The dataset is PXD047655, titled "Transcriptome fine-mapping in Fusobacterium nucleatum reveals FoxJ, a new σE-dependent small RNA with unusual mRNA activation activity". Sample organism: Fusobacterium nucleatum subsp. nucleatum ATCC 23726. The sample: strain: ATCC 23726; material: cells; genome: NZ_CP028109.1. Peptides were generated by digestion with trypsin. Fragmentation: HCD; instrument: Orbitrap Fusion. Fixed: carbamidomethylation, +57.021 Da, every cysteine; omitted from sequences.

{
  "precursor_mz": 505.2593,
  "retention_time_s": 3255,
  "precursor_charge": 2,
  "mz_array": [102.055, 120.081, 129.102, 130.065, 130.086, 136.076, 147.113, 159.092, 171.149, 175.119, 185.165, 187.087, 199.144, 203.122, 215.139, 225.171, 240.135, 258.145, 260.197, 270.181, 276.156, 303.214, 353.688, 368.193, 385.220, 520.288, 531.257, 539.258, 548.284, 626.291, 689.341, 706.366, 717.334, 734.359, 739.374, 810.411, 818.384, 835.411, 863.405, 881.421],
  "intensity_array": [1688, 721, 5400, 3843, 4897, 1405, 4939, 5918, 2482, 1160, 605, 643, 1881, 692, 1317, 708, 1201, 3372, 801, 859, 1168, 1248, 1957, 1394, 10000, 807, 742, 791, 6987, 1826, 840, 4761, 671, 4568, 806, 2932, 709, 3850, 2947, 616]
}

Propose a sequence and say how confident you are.
1. RIDYWEK (99%)

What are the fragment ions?
- 102.055: immonium E
- 129.102: y1-H2O+
- 130.086: y1-NH3+
- 136.076: immonium Y
- 147.113: y1+
- 159.092: immonium W
- 258.145: y2-H2O+
- 276.156: y2+
- 368.193: b3-NH3+
- 385.220: b3+
- 520.288: a4+
- 531.257: b4-NH3+
- 548.284: b4+
- 706.366: a5+
- 717.334: b5-NH3+
- 734.359: b5+
- 835.411: a6+
- 863.405: b6+

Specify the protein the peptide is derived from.
DNA ligase (ligA, D5RFL1), residues 289 to 295.

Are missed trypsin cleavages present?
Missed after R1; count 1.

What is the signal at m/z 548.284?
Peak m/z 548.284 -> b4+: the first 4 residues (RIDY), charge 1+.